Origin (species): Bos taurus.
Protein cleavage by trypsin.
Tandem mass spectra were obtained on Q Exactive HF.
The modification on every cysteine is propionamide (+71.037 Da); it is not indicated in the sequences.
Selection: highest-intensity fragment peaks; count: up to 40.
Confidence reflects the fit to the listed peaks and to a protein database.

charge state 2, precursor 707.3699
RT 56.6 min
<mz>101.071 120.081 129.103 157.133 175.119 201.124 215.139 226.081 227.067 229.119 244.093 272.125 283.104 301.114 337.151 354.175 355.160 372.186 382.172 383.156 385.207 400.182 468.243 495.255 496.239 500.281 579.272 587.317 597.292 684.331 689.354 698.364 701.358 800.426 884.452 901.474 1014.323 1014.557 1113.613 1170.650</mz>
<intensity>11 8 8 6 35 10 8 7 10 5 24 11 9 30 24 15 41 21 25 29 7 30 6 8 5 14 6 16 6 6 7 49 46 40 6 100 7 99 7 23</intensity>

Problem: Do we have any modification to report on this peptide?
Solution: No reportable modification.

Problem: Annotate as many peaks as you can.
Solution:
y1 +R: 175.119
y4 +PLD: 500.281
y5 +S: 587.317
y6 +N: 701.358
y7 +V: 800.426
y8 +T: 901.474
y9 +I: 1014.557
y11 +GV: 1170.650
b2 +QD: 244.093
b3 +G: 301.114
b4 +V: 400.182
y6-NH3: 684.331
y8-NH3: 884.452
b2-H2O: 226.081
b2-NH3: 227.067
b3-H2O: 283.104
b4-H2O: 382.172
b4-NH3: 383.156
b5-H2O: 495.255
b5-NH3: 496.239
b6-NH3: 597.292
a1: 101.071
a4: 372.186
precursor-H2O²⁺: 698.364
internal-TV: 201.124
internal-IT: 215.139
internal-LD: 229.119
internal-DGV: 272.125
internal-DGVI: 385.207

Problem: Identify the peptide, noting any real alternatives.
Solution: QDGVITVNSPLDR
ID confidence: firm
Competing matches: none in contention

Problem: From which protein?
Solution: Cadherin related family member 2 (CDHR2, A0ABI0NJ88), residues 373 to 385.

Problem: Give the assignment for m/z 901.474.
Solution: m/z 901.474 is identified as y8, representing the last 8 residues (TVNSPLDR), charge 1+.

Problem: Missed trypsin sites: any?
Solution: No missed sites.

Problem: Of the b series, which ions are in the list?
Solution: b2, b3 and b4.